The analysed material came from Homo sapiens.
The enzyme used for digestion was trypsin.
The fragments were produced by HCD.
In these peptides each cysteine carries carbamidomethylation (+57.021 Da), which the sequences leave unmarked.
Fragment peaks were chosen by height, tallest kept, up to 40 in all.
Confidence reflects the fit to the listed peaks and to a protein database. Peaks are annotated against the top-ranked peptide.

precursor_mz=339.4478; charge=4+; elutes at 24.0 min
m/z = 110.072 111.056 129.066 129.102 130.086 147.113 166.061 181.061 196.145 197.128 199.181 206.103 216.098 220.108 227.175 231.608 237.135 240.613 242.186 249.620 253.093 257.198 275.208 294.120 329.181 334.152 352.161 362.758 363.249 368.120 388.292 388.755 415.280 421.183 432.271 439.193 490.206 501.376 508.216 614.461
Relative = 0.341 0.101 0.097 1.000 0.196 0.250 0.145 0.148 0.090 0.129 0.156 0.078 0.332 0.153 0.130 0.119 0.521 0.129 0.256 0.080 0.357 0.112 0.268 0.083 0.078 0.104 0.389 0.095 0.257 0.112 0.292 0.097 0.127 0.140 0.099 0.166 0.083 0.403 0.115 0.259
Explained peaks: 147.113 [y1 +K] | 275.208 [y2 +K] | 388.292 [y3 +L] | 501.376 [y4 +L] | 614.461 [y5 +I] | 415.280 [y7^2 +SQ] | 237.135 [b2 +VH] | 352.161 [b3 +D] | 439.193 [b4 +S] | 129.102 [y1-18] | 130.086 [y1-17] | 257.198 [y2-18] | 363.249 [y6-17^2] | 334.152 [b3-18] | 421.183 [b4-18] | 508.216 [b5-18] | 199.181 [int. IL-28] | 216.098 [int. SQ] | 227.175 [int. IL] | 242.186 [int. LK] | 253.093 [int. HD] | 329.181 [int. SQI] | 110.072 [imm(H)]
First choice: VHDSSSQILLKK
P(correct): 0.99
Mass error: +0.4 ppm | Explained intensity: 77% | Precursor neutral mass: 1353.762 Da | Order not shown by the fragments: V1-H2, S6-Q7